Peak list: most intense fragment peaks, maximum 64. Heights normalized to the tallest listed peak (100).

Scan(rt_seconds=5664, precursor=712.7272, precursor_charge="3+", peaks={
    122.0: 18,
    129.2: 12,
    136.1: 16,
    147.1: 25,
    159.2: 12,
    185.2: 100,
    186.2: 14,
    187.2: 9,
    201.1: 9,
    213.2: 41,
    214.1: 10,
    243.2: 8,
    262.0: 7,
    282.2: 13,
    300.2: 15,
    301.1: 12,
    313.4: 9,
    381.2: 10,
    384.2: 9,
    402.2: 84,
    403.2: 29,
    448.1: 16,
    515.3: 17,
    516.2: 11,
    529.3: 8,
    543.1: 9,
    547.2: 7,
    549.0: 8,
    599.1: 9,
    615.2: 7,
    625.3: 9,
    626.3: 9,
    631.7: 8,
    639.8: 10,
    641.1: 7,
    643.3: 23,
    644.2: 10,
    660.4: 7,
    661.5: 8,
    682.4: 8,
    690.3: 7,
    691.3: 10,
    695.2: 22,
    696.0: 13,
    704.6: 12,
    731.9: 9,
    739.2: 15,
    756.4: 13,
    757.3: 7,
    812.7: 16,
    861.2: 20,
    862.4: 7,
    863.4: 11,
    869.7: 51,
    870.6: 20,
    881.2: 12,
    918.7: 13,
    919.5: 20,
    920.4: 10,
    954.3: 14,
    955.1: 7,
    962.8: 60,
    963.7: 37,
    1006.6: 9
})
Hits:
1. LVSVNFVNKESYLQIPSAK [99%]
Explained intensity: 58% | Protein match: Slit homolog 2 protein (Slit2, Q9R1B9) | Species: Mus musculus | Observed mass: 2135.160 Da | Order taken from the database: L1-V2, V7-E10, P16-A18
Ions assigned: 147.1 is y1 | 402.2 is y4 | 515.3 is y5 | 643.3 is y6 | 756.4 is y7 | 919.5 is y8 | 1006.6 is y9 | 812.7 is y14++ | 869.7 is y15++ | 962.8 is y17++ | 213.2 is b2 | 300.2 is b3 | 660.4 is b6 | 691.3 is b12++ | 201.1 is y2-NH3 | 384.2 is y4-H2O | 625.3 is y6-H2O | 626.3 is y6-NH3 | 282.2 is b3-H2O | 381.2 is b4-H2O | 185.2 is a2 | 136.1 is immonium Y | 403.2 is y4 13C | 644.2 is y6 13C | 757.3 is y7 13C | 920.4 is y8 13C

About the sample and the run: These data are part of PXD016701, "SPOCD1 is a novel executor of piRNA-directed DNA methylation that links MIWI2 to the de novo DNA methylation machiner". The analysed material came from Mus musculus. The study asks how the piRNA-guided protein MIWI2 directs de novo DNA methylation of young transposable elements in male foetal germ cells. Anti-HA affinity purifications from foetal testes of mice carrying HA-tagged SPOCD1 were compared with the same purification from wild-type testes to find SPOCD1-associated proteins, with lysates treated with benzonase. Recorded for this sample: material: foetal testis; time: embryonic day 16.5; genotype: wild type; treatment: benzonase; extract: anti-HA immunoprecipitation. Protein cleavage by trypsin. Fragment spectra were generated by HCD and measured on Orbitrap Fusion Lumos. MS2 resolution: low (0.5 m/z tolerance).